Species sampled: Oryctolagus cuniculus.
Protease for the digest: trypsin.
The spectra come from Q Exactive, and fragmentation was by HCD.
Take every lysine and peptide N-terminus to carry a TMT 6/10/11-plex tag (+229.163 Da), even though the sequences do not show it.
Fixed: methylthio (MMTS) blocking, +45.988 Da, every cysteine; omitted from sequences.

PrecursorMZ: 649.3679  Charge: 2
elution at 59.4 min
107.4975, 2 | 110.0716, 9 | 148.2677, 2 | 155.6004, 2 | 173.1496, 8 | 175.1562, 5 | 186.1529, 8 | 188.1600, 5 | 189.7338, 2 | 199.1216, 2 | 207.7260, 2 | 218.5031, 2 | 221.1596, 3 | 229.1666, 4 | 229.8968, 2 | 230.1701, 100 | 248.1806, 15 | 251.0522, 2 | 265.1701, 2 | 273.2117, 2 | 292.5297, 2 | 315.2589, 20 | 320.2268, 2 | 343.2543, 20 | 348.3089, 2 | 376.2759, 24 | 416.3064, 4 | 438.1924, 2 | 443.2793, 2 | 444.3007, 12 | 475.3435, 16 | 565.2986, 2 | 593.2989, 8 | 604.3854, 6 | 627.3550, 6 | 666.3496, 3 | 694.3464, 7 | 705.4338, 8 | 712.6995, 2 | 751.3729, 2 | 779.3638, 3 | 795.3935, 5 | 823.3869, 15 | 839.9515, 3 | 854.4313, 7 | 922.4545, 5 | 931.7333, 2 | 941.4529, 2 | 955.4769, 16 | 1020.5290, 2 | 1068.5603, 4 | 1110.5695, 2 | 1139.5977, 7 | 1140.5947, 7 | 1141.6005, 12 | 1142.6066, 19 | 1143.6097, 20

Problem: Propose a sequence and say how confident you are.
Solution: LTCTEVK [0.99]

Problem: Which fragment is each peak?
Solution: 376.2759 y1 | 475.3435 y2 | 604.3854 y3 | 705.4338 y4 | 854.4313 y5 | 955.4769 y6 | 343.2543 b1 | 444.3007 b2 | 593.2989 b3 | 694.3464 b4 | 823.3869 b5 | 922.4545 b6 | 315.2589 a1 | 416.3064 a2 | 565.2986 a3 | 666.3496 a4 | 795.3935 a5 | 230.1701 cleaved tag

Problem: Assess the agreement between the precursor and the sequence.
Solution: By calculation the m/z is 649.3666, which means an error of +1.9 ppm.

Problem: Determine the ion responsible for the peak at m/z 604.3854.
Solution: m/z 604.3854, ion y3, the last 3 residues (EVK), charge 1+.